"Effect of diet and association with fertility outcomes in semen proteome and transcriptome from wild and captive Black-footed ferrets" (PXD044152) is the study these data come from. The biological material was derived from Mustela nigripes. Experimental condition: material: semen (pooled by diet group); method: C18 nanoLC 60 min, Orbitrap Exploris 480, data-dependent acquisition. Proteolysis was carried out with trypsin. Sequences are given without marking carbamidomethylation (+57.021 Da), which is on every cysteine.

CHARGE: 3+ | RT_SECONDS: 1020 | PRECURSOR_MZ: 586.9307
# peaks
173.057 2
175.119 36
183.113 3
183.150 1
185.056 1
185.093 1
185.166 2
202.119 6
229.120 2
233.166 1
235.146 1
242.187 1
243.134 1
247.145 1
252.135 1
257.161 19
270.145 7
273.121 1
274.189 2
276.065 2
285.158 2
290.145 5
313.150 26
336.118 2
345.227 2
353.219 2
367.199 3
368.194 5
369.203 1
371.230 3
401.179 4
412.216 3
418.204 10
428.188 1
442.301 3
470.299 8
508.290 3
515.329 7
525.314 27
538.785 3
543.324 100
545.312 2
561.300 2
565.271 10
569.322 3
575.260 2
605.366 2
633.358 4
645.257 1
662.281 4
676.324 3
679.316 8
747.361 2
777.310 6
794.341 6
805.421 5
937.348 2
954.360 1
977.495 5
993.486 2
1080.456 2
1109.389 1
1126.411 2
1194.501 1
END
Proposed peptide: KLEVYGDCDNFQDR
How sure: near certain
Alternative assignments: none in contention
PTMs: only the fixed ones
Calculated monoisotopic mass: 1757.7679 Da
Error: +1.3 ppm
Bonds covered: 11 of 13
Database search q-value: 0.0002
Peak labels: 175.12 y1; 418.20 y3; 565.27 y4; 679.32 y5; 470.30 b4; 777.31 y6-NH3; 794.34 y6; 805.42 b7; 290.15 y2; 633.36 b5; 662.28 y5-NH3; 401.18 y3-NH3; 371.23 b3; 442.30 a4; 353.22 b3-H2O; 937.35 y7-NH3; 336.12 internal YGD; 1080.46 b9; 605.37 a5; 1126.41 y9; 645.26 y10(2+); 242.19 b2; 273.12 y2-NH3; 954.36 y7; 1194.50 b10; 1109.39 y9-NH3